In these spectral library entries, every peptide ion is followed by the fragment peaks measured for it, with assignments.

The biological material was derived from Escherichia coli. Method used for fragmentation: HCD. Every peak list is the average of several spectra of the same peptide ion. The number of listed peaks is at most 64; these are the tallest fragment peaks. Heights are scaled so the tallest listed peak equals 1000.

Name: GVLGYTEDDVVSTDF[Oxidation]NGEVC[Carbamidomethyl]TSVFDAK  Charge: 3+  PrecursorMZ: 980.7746
```text
215.139, 60
218.150, 172 y2
227.175, 235
242.150, 58
243.134, 132
270.181, 63 b3
286.103, 47 int. STD-H2O
298.212, 62
304.115, 53 int. STD
314.171, 77 int. DVV
327.202, 56 b4
333.177, 133 y3
356.218, 364
401.215, 250
427.255, 176
462.271, 73 a5
469.302, 72
480.245, 252 y4
484.275, 60
490.265, 64 b5
500.256, 57
540.337, 54
579.313, 66 y5
627.310, 1000
631.344, 105
659.296, 47
666.346, 161 y6
740.394, 190
744.426, 135
767.395, 188 y7
867.403, 47
903.460, 114
927.420, 226 y8
932.410, 51
937.411, 52 y17-H2O²⁺
941.438, 247
950.408, 77 b9
963.453, 59
972.521, 59
990.489, 309
1026.494, 167 y9
1031.466, 80 b10-H2O
1040.510, 153
1049.481, 149 b10
1091.531, 62
1105.518, 397
1130.530, 60 b11-H2O
1148.547, 99 b11
1212.556, 107 y11
1216.683, 224
1218.600, 432
1222.608, 48
1226.582, 95
1227.567, 83
1326.593, 67 y12
1329.728, 62
1340.613, 55
1341.620, 59
1365.669, 214
1422.690, 712
1461.798, 67
1493.730, 391
1606.799, 117
1735.837, 80
```
How sure: 0.99

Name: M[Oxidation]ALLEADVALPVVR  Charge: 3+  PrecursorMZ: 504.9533
```text
157.134, 93
175.090, 190
175.118, 261 y1
185.128, 253
187.108, 123
199.180, 157
201.124, 72
203.085, 786
215.102, 90
215.139, 75
216.098, 181
227.175, 139
243.133, 152
258.108, 83
271.147, 60
298.211, 61 int. ALL
314.172, 70 int. LEA
316.168, 870
329.183, 65
357.179, 86 int. ADVA
371.189, 171
401.258, 103
425.240, 61
429.256, 78
442.267, 84
445.210, 84
446.742, 80
453.285, 84 y4-NH3
470.309, 642 y4
558.294, 83
583.396, 350 y5
629.331, 63
654.429, 615 y6
656.447, 64
658.894, 76
690.396, 157
727.493, 70
744.357, 68
748.402, 510
748.923, 189
749.434, 1000
750.425, 119
753.498, 452 y7
763.935, 138
769.493, 685
849.438, 91
856.443, 69
868.528, 629 y8
892.473, 213
899.456, 205
920.479, 99
925.583, 313
939.562, 885 y9
949.506, 81
963.515, 86
991.511, 126
1026.625, 496
1050.585, 65 y10-H2O
1068.604, 983 y10
1125.700, 96
1181.691, 430 y11
1198.675, 60
1240.718, 65
1315.782, 79
```
How sure: 0.99